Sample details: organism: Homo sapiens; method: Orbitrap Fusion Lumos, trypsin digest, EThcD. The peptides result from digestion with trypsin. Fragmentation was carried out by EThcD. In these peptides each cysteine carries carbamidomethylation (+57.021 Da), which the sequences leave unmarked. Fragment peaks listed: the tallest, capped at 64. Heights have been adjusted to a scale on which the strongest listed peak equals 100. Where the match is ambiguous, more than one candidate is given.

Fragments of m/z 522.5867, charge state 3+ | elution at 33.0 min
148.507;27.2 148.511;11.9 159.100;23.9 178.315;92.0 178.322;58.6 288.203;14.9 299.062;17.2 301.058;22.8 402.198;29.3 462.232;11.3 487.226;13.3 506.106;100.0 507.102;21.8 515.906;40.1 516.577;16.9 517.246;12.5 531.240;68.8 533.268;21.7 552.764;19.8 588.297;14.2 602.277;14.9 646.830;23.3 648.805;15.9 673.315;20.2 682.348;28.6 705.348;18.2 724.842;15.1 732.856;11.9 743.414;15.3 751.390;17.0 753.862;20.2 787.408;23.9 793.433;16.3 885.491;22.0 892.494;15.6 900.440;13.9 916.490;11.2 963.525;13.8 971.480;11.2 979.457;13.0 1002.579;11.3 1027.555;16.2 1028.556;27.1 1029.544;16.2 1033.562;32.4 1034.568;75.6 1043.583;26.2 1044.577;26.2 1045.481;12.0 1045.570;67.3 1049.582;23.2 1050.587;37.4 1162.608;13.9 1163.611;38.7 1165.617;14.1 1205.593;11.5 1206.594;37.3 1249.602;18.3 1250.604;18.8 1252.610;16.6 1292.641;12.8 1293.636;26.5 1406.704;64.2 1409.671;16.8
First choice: TKPEDDAYLAETGR (confidence 0.90)
Chemical formula: C66H104N18O26
Error: +0.9 ppm
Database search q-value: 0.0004
Measured neutral mass: 1564.738 Da
Residues the ladder does not order: K2-D5, D6-L9, T12-G13
Annotation: 462.232 [y4], 533.268 [y5], 732.856 [y13^2], 159.100 [z1], 517.246 [z5], 979.457 [z9], 724.842 [z13^2], 552.764 [b10^2], 588.297 [c5], 1250.604 [c11], 516.577 [p-H2O^3]